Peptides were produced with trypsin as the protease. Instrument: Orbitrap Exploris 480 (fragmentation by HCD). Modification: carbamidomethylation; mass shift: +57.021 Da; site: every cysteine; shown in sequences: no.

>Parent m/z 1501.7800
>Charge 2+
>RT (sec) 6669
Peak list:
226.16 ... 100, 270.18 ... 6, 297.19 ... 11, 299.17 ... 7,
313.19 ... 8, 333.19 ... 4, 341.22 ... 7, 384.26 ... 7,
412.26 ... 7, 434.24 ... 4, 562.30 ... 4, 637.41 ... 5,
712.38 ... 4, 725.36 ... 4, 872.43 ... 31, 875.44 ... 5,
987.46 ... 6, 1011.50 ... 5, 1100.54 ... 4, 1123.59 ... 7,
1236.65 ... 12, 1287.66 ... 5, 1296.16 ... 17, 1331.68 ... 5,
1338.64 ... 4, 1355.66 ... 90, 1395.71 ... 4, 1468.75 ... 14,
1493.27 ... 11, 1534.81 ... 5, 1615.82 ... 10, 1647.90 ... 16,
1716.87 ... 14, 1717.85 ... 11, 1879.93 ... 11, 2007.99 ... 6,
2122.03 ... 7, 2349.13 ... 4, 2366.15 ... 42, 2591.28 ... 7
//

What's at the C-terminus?
Arginine, written R.

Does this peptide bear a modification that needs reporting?
The answer is no.

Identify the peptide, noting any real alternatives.
VLGAAPKPFNQYTFIPSALDFYQTSAR (0.99)

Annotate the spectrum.
mz,ion
226.16,internal PK
270.18,b3
297.19,internal APK
313.19,internal LGAA
333.19,y3
341.22,b4
384.26,a5
412.26,b5
434.24,y4
562.30,y5
637.41,b7
712.38,internal PKPFNQ
725.36,y6
872.43,y7
987.46,y8
1100.54,y9
1296.16,y22(2+)
1331.68,y23(2+)
1338.64,y12-NH3
1355.66,y12
1395.71,y25(2+)
1468.75,y13
1493.27,precursor-NH3(2+)
1534.81,b14
1615.82,y14
1647.90,b15
1716.87,y15
1879.93,y16
2007.99,y17
2122.03,y18
2349.13,y20-NH3
2366.15,y20

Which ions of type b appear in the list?
b3, b4, b5, b7, b14 and b15.

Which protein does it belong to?
Arylphorin (100862800, G9I6Y1), residues 394 to 420; it is shared, with other genes numbering 1.

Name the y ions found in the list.
y3, y4, y5, y6, y7, y8, y9, y12, y13, y14, y15, y16, y17, y18, y20, y22, y23 and y25.

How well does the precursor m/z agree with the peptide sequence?
By calculation the m/z is 1501.7742, which means an error of +3.9 ppm.